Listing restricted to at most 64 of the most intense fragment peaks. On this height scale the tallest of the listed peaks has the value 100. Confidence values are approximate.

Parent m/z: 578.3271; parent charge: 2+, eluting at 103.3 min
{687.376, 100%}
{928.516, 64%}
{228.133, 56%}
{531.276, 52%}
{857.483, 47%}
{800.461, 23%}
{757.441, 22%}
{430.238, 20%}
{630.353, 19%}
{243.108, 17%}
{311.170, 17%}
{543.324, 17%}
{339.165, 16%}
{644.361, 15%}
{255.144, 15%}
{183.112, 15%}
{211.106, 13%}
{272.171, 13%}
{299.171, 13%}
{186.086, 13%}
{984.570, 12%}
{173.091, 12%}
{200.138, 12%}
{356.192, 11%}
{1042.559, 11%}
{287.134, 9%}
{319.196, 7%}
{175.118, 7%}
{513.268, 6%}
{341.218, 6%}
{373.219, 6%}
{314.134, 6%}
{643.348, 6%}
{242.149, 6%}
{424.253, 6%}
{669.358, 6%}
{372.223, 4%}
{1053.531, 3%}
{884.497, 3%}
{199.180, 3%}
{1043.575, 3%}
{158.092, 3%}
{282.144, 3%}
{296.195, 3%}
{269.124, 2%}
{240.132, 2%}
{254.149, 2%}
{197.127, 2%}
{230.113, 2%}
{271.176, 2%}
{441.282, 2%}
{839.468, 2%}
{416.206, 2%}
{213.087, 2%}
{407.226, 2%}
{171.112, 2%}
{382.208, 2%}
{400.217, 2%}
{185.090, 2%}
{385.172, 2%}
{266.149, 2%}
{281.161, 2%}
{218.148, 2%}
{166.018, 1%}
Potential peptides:
- LNAGLGSLGTPR (0.99)
Formula: C49H86N16O16 | Theoretical neutral mass: 1154.6408 Da | Explained intensity: 68% | Cleavages seen: 11 of 11 | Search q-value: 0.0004 | Observed mass: 1154.640 Da | Order not fixed by the main ion series: none
Assignments: y1-NH3 (158.09), internal GL (171.11), y1 (175.12), internal NA (186.09), a2 (200.14), b2-NH3 (211.11), b2 (228.13), internal AGL (242.15), internal NAG (243.11), y2-NH3 (255.14), a3 (271.18), y2 (272.17), b3-H2O (281.16), b3-NH3 (282.14), b3 (299.17), b4-NH3 (339.17), b4 (356.19), y3 (373.22), y4 (430.24), y11-NH3^2+ (513.27), y5 (543.32), y6 (630.35), y7 (687.38), y8 (800.46), y9-H2O (839.47), y9 (857.48), y10 (928.52), y11 (1042.56)

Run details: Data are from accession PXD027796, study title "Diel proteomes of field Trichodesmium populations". Sample details: organism: Trichodesmium; material: colonies of mixed morphology; setting: open ocean surface, subtropical Atlantic; extract: SDS protein extract, tryptic digest. Digestion enzyme: trypsin. Spectra from Q Exactive HF.